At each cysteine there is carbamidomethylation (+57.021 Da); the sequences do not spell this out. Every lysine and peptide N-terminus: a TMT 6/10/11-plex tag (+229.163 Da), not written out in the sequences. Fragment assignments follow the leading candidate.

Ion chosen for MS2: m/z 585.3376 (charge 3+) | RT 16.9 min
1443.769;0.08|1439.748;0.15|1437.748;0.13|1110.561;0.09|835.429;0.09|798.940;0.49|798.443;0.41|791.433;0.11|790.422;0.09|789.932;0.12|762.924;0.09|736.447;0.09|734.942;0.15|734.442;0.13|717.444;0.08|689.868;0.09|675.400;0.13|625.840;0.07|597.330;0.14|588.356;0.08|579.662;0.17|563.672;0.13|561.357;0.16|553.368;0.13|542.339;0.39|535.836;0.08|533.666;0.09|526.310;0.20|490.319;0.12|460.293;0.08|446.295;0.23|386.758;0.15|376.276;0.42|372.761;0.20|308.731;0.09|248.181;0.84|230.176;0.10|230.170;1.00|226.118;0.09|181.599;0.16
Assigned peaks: 230.170 [whole tag]; 376.276 [y1]; 579.662 [parent-NH3 3+]; 561.357 [y3]; 386.758 [b4 2+]; 597.330 [b7 2+]; 675.400 [y4]; 1110.561 [y8]; 689.868 [b9 2+]; 835.429 [y5]; 460.293 [b5 2+]; 625.840 [b8 2+]
Rank 1: GKGAFCNGQK (99%)
PTMs: only the fixed ones
Monoisotopic mass: 1752.9914 Da
Precursor mass error: -0.2 ppm
Intensity explained: 34%
Bond coverage: 7 of 9
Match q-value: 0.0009

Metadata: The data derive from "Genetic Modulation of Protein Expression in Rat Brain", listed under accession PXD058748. Taxonomy: Rattus norvegicus. Conditions of this sample: material: whole brain. Enzyme used for proteolysis: trypsin. Tandem mass spectra were obtained on Orbitrap Fusion by means of HCD fragmentation.